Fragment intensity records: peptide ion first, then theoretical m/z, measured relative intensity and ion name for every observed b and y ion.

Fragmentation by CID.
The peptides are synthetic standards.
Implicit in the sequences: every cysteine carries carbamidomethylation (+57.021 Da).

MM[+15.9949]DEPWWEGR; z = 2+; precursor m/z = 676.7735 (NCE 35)
MZ 232.140; abundance 10; label y2 / MZ 279.083; abundance 9; label b2 / MZ 361.183; abundance 21; label y3 / MZ 367.174; abundance 2; label y5(2+) / MZ 394.110; abundance 9; label b3
MZ 415.701; abundance 3; label y6(2+) / MZ 480.222; abundance 1; label y7(2+) / MZ 523.153; abundance 40; label b4 / MZ 537.736; abundance 1; label y8(2+) / MZ 547.262; abundance 18; label y4
MZ 611.253; abundance 19; label y9(2+) / MZ 620.205; abundance 7; label b5 / MZ 733.342; abundance 11; label y5 / MZ 806.285; abundance 11; label b6 / MZ 830.394; abundance 100; label y6
MZ 959.437; abundance 13; label y7 / MZ 992.364; abundance 13; label b7 / MZ 1074.464; abundance 42; label y8 / MZ 1121.407; abundance 14; label b8 / MZ 1178.428; abundance 2; label b9
MZ 1221.499; abundance 4; label y9

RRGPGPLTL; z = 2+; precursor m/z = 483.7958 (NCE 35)
MZ 233.150; abundance 51; label y2 / MZ 234.146; abundance 6; label b4(2+) / MZ 262.656; abundance 7; label b5(2+) / MZ 311.183; abundance 12; label b6(2+) / MZ 313.210; abundance 34; label b2
MZ 346.234; abundance 6; label y3 / MZ 367.725; abundance 46; label b7(2+) / MZ 370.231; abundance 36; label b3 / MZ 418.248; abundance 100; label b8(2+) / MZ 443.286; abundance 29; label y4
MZ 500.308; abundance 4; label y5 / MZ 524.305; abundance 10; label b5 / MZ 597.361; abundance 41; label y6 / MZ 621.358; abundance 4; label b6 / MZ 654.382; abundance 41; label y7
MZ 734.442; abundance 1; label b7 / MZ 810.483; abundance 13; label y8 / MZ 835.490; abundance 14; label b8

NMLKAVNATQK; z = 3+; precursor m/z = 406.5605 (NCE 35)
MZ 138.089; abundance 1; label y2(2+) / MZ 147.113; abundance 1; label y1 / MZ 188.613; abundance 1; label y3(2+) / MZ 224.132; abundance 1; label y4(2+) / MZ 244.138; abundance 1; label b4(2+)
MZ 246.091; abundance 11; label b2 / MZ 275.171; abundance 1; label y2 / MZ 279.657; abundance 1; label b5(2+) / MZ 281.153; abundance 3; label y5(2+) / MZ 329.191; abundance 3; label b6(2+)
MZ 330.687; abundance 1; label y6(2+) / MZ 359.175; abundance 3; label b3 / MZ 376.219; abundance 8; label y3 / MZ 386.213; abundance 7; label b7(2+) / MZ 421.731; abundance 1; label b8(2+)
MZ 430.253; abundance 8; label y8(2+) / MZ 447.256; abundance 4; label y4 / MZ 472.255; abundance 1; label b9(2+) / MZ 486.795; abundance 100; label y9(2+) / MZ 487.270; abundance 100; label b4
MZ 536.284; abundance 1; label b10(2+) / MZ 552.316; abundance 11; label y10(2+) / MZ 558.307; abundance 2; label b5 / MZ 561.299; abundance 5; label y5 / MZ 657.375; abundance 1; label b6
MZ 660.367; abundance 1; label y6 / MZ 731.405; abundance 1; label y7 / MZ 771.418; abundance 1; label b7 / MZ 842.455; abundance 1; label b8

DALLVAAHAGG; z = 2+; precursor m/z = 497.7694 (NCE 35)
MZ 187.071; abundance 8; label b2 / MZ 204.098; abundance 6; label y3 / MZ 242.119; abundance 1; label y6(2+) / MZ 300.155; abundance 43; label b3 / MZ 341.157; abundance 23; label y4
MZ 348.195; abundance 1; label y8(2+) / MZ 396.224; abundance 4; label b8(2+) / MZ 404.737; abundance 15; label y9(2+) / MZ 412.194; abundance 34; label y5 / MZ 413.239; abundance 85; label b4
MZ 431.743; abundance 11; label b9(2+) / MZ 440.256; abundance 3; label y10(2+) / MZ 460.253; abundance 89; label b10(2+) / MZ 483.231; abundance 71; label y6 / MZ 512.308; abundance 37; label b5
MZ 582.299; abundance 100; label y7 / MZ 583.345; abundance 52; label b6 / MZ 654.382; abundance 22; label b7 / MZ 695.383; abundance 55; label y8 / MZ 791.441; abundance 21; label b8
MZ 808.468; abundance 8; label y9 / MZ 862.478; abundance 12; label b9 / MZ 919.500; abundance 1; label b10

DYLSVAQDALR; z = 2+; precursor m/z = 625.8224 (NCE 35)
MZ 175.119; abundance 1; label y1 / MZ 279.098; abundance 21; label b2 / MZ 288.203; abundance 7; label y2 / MZ 301.666; abundance 1; label y5(2+) / MZ 337.185; abundance 1; label y6(2+)
MZ 359.240; abundance 4; label y3 / MZ 386.719; abundance 1; label y7(2+) / MZ 392.182; abundance 19; label b3 / MZ 430.235; abundance 1; label y8(2+) / MZ 474.267; abundance 16; label y4
MZ 479.214; abundance 14; label b4 / MZ 486.777; abundance 24; label y9(2+) / MZ 568.309; abundance 1; label y10(2+) / MZ 578.282; abundance 15; label b5 / MZ 602.326; abundance 29; label y5
MZ 649.319; abundance 12; label b6 / MZ 673.363; abundance 100; label y6 / MZ 772.431; abundance 28; label y7 / MZ 777.378; abundance 6; label b7 / MZ 859.463; abundance 69; label y8
MZ 892.405; abundance 3; label b8 / MZ 963.442; abundance 8; label b9 / MZ 972.547; abundance 15; label y9 / MZ 1076.526; abundance 8; label b10 / MZ 1135.611; abundance 1; label y10

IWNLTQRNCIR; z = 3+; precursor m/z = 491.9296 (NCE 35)
MZ 175.119; abundance 1; label y1 / MZ 281.642; abundance 1; label y4(2+) / MZ 288.203; abundance 1; label y2 / MZ 300.171; abundance 14; label b2 / MZ 359.693; abundance 1; label y5(2+)
MZ 414.214; abundance 3; label b3 / MZ 423.722; abundance 2; label y6(2+) / MZ 456.756; abundance 1; label b7(2+) / MZ 474.246; abundance 8; label y7(2+) / MZ 527.298; abundance 1; label b4
MZ 530.788; abundance 9; label y8(2+) / MZ 562.277; abundance 1; label y4 / MZ 587.809; abundance 100; label y9(2+) / MZ 593.793; abundance 1; label b9(2+) / MZ 628.345; abundance 1; label b5
MZ 650.335; abundance 1; label b10(2+) / MZ 680.849; abundance 30; label y10(2+) / MZ 718.378; abundance 1; label y5 / MZ 756.404; abundance 3; label b6 / MZ 846.436; abundance 1; label y6
MZ 912.505; abundance 1; label b7 / MZ 947.484; abundance 1; label y7

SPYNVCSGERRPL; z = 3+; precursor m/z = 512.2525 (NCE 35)
MZ 185.092; abundance 4; label b2 / MZ 193.132; abundance 1; label y3(2+) / MZ 229.155; abundance 1; label y2 / MZ 271.182; abundance 1; label y4(2+) / MZ 335.703; abundance 1; label y5(2+)
MZ 348.155; abundance 4; label b3 / MZ 364.214; abundance 2; label y6(2+) / MZ 385.256; abundance 1; label y3 / MZ 407.730; abundance 4; label y7(2+) / MZ 462.198; abundance 4; label b4
MZ 487.745; abundance 21; label y8(2+) / MZ 537.280; abundance 17; label y9(2+) / MZ 541.357; abundance 1; label y4 / MZ 561.267; abundance 2; label b5 / MZ 575.751; abundance 1; label b10(2+)
MZ 594.301; abundance 61; label y10(2+) / MZ 653.802; abundance 1; label b11(2+) / MZ 670.399; abundance 1; label y5 / MZ 675.833; abundance 100; label y11(2+) / MZ 702.328; abundance 1; label b12(2+)
MZ 721.297; abundance 1; label b6 / MZ 724.359; abundance 7; label y12(2+) / MZ 727.421; abundance 1; label y6 / MZ 808.329; abundance 1; label b7 / MZ 814.453; abundance 1; label y7
MZ 865.351; abundance 1; label b8 / MZ 994.393; abundance 1; label b9 / MZ 1150.495; abundance 1; label b10

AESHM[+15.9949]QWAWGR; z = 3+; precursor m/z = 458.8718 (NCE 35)
MZ 175.119; abundance 3; label y1 / MZ 201.087; abundance 21; label b2 / MZ 209.614; abundance 3; label y3(2+) / MZ 213.093; abundance 1; label b4(2+) / MZ 232.140; abundance 10; label y2
MZ 245.132; abundance 5; label y4(2+) / MZ 286.610; abundance 2; label b5(2+) / MZ 288.119; abundance 1; label b3 / MZ 338.172; abundance 6; label y5(2+) / MZ 350.640; abundance 6; label b6(2+)
MZ 402.201; abundance 5; label y6(2+) / MZ 418.220; abundance 95; label y3 / MZ 425.178; abundance 4; label b4 / MZ 443.679; abundance 49; label b7(2+) / MZ 475.719; abundance 5; label y7(2+)
MZ 479.198; abundance 45; label b8(2+) / MZ 489.257; abundance 78; label y4 / MZ 544.248; abundance 3; label y8(2+) / MZ 572.213; abundance 10; label b5 / MZ 572.237; abundance 10; label b9(2+)
MZ 587.764; abundance 100; label y9(2+) / MZ 600.748; abundance 1; label b10(2+) / MZ 652.285; abundance 10; label y10(2+) / MZ 675.336; abundance 15; label y5 / MZ 700.272; abundance 9; label b6
MZ 803.395; abundance 3; label y6 / MZ 886.351; abundance 3; label b7 / MZ 950.430; abundance 1; label y7 / MZ 957.388; abundance 3; label b8

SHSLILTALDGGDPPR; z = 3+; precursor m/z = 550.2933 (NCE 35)
MZ 175.119; abundance 14; label y1 / MZ 185.116; abundance 7; label y3(2+) / MZ 213.111; abundance 1; label b4(2+) / MZ 225.098; abundance 1; label b2 / MZ 242.629; abundance 1; label y4(2+)
MZ 271.140; abundance 1; label y5(2+) / MZ 272.172; abundance 4; label y2 / MZ 299.651; abundance 1; label y6(2+) / MZ 312.130; abundance 2; label b3 / MZ 326.195; abundance 1; label b6(2+)
MZ 357.164; abundance 4; label y7(2+) / MZ 369.224; abundance 56; label y3 / MZ 412.237; abundance 17; label b8(2+) / MZ 413.706; abundance 6; label y8(2+) / MZ 425.214; abundance 2; label b4
MZ 449.225; abundance 6; label y9(2+) / MZ 468.779; abundance 46; label b9(2+) / MZ 484.251; abundance 14; label y4 / MZ 499.749; abundance 5; label y10(2+) / MZ 526.293; abundance 60; label b10(2+)
MZ 538.298; abundance 24; label b5 / MZ 541.273; abundance 76; label y5 / MZ 554.803; abundance 1; label b11(2+) / MZ 556.291; abundance 1; label y11(2+) / MZ 583.314; abundance 15; label b12(2+)
MZ 598.294; abundance 39; label y6 / MZ 640.828; abundance 100; label b13(2+) / MZ 651.382; abundance 9; label b6 / MZ 669.375; abundance 1; label y13(2+) / MZ 689.354; abundance 4; label b14(2+)
MZ 713.321; abundance 37; label y7 / MZ 737.880; abundance 2; label b15(2+) / MZ 752.430; abundance 6; label b7 / MZ 781.420; abundance 1; label y15(2+) / MZ 823.467; abundance 16; label b8
MZ 826.405; abundance 6; label y8 / MZ 897.442; abundance 1; label y9 / MZ 936.551; abundance 4; label b9 / MZ 998.490; abundance 1; label y10 / MZ 1051.578; abundance 1; label b10
MZ 1108.600; abundance 1; label b11 / MZ 1280.648; abundance 4; label b13

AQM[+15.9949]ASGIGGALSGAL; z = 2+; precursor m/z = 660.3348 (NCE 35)
MZ 200.103; abundance 1; label b2 / MZ 203.139; abundance 2; label y2 / MZ 260.160; abundance 5; label y3 / MZ 347.138; abundance 21; label b3 / MZ 347.193; abundance 21; label y4
MZ 418.175; abundance 13; label b4 / MZ 460.277; abundance 18; label y5 / MZ 505.208; abundance 59; label b5 / MZ 531.314; abundance 11; label y6 / MZ 562.229; abundance 6; label b6
MZ 588.335; abundance 21; label y7 / MZ 645.357; abundance 100; label y8 / MZ 675.313; abundance 51; label b7 / MZ 732.334; abundance 17; label b8 / MZ 758.441; abundance 7; label y9
MZ 789.356; abundance 8; label b9 / MZ 815.462; abundance 31; label y10 / MZ 860.393; abundance 22; label b10 / MZ 902.494; abundance 20; label y11 / MZ 973.477; abundance 48; label b11
MZ 973.531; abundance 48; label y12 / MZ 1060.509; abundance 17; label b12 / MZ 1117.531; abundance 5; label b13 / MZ 1120.567; abundance 2; label y13 / MZ 1188.568; abundance 8; label b14

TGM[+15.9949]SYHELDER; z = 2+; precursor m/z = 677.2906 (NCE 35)
MZ 304.162; abundance 98; label y2 / MZ 306.112; abundance 2; label b3 / MZ 331.161; abundance 1; label y5(2+) / MZ 347.137; abundance 1; label b6(2+) / MZ 393.144; abundance 2; label b4
MZ 399.691; abundance 1; label y6(2+) / MZ 419.188; abundance 6; label y3 / MZ 468.200; abundance 1; label b8(2+) / MZ 481.222; abundance 1; label y7(2+) / MZ 524.738; abundance 2; label y8(2+)
MZ 532.273; abundance 10; label y4 / MZ 556.207; abundance 2; label b5 / MZ 590.235; abundance 1; label b10(2+) / MZ 598.256; abundance 16; label y9(2+) / MZ 626.767; abundance 9; label y10(2+)
MZ 661.315; abundance 15; label y5 / MZ 693.266; abundance 6; label b6 / MZ 798.374; abundance 34; label y6 / MZ 822.309; abundance 8; label b7 / MZ 935.393; abundance 7; label b8
MZ 961.437; abundance 9; label y7 / MZ 1048.469; abundance 13; label y8 / MZ 1050.420; abundance 100; label b9 / MZ 1179.462; abundance 7; label b10 / MZ 1195.505; abundance 1; label y9

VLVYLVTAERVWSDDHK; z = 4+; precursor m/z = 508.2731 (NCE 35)
MZ 147.113; abundance 1; label y1 / MZ 172.080; abundance 1; label y4(3+) / MZ 200.103; abundance 1; label y3(2+) / MZ 201.091; abundance 1; label y5(3+) / MZ 213.160; abundance 11; label b2
MZ 263.117; abundance 4; label y6(3+) / MZ 284.172; abundance 3; label y2 / MZ 296.140; abundance 1; label y7(3+) / MZ 301.132; abundance 1; label y5(2+) / MZ 312.228; abundance 3; label b3
MZ 348.174; abundance 1; label y8(3+) / MZ 391.188; abundance 1; label y9(3+) / MZ 394.172; abundance 1; label y6(2+) / MZ 399.199; abundance 1; label y3 / MZ 443.706; abundance 2; label y7(2+)
MZ 475.292; abundance 5; label b4 / MZ 481.572; abundance 7; label y12(3+) / MZ 514.226; abundance 1; label y4 / MZ 519.267; abundance 1; label y13(3+) / MZ 521.757; abundance 2; label y8(2+)
MZ 572.840; abundance 1; label b10(2+) / MZ 573.621; abundance 22; label y14(3+) / MZ 586.278; abundance 8; label y9(2+) / MZ 588.376; abundance 20; label b5 / MZ 601.258; abundance 23; label y5
MZ 606.644; abundance 100; label y15(3+) / MZ 621.797; abundance 17; label y10(2+) / MZ 644.339; abundance 16; label y16(3+) / MZ 672.321; abundance 57; label y11(2+) / MZ 687.444; abundance 6; label b6
MZ 715.414; abundance 1; label b12(2+) / MZ 721.855; abundance 13; label y12(2+) / MZ 758.930; abundance 1; label b13(2+) / MZ 778.397; abundance 13; label y13(2+) / MZ 787.337; abundance 2; label y6
MZ 788.492; abundance 2; label b7 / MZ 816.443; abundance 1; label b14(2+) / MZ 859.928; abundance 4; label y14(2+) / MZ 886.405; abundance 1; label y7 / MZ 909.463; abundance 1; label y15(2+)
MZ 942.486; abundance 1; label b16(2+) / MZ 1042.506; abundance 1; label y8 / MZ 1144.672; abundance 1; label b10 / MZ 1171.549; abundance 1; label y9 / MZ 1429.820; abundance 1; label b12